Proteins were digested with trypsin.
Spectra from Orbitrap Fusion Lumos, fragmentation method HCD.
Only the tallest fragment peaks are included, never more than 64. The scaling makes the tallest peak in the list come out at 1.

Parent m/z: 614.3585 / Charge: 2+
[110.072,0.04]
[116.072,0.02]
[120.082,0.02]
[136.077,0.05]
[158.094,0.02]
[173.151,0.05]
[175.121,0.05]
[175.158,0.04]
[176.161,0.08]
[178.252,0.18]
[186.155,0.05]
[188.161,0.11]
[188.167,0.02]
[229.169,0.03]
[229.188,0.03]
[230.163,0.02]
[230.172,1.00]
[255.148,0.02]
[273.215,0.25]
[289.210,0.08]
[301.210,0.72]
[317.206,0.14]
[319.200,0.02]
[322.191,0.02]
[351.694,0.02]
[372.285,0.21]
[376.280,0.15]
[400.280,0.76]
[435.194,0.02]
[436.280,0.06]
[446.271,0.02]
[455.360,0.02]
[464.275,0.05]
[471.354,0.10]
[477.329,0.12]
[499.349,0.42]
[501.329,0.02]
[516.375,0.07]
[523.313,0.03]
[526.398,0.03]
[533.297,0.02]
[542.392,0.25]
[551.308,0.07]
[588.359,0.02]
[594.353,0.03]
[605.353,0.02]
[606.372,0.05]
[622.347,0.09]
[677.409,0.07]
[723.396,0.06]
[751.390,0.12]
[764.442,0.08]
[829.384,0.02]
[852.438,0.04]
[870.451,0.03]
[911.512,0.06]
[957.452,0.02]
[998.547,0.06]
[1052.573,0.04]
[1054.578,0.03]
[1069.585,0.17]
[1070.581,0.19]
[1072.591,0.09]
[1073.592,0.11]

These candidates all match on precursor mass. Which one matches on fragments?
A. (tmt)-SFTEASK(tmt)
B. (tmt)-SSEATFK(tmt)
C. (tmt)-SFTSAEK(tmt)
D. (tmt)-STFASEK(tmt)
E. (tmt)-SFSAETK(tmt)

(tmt)-SFSAETK(tmt), listed as E. The b and y ions that match come to 6 for A, 4 for B, 7 for C, 5 for D and 12 for E.

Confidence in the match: 0.99
Fragment ions:
230.17 → whole tag
376.28 → y1
317.21 → b1
751.39 → b5
477.33 → y2
622.35 → b4
764.44 → y5
289.21 → a1
551.31 → b3
677.41 → y4
723.40 → a5
436.28 → a2
911.51 → y6
464.28 → b2
606.37 → y3
852.44 → b6
594.35 → a4
523.31 → a3
533.30 → b3-H2O
588.36 → y3-H2O
605.35 → parent-H2O^2+
120.08 → imm F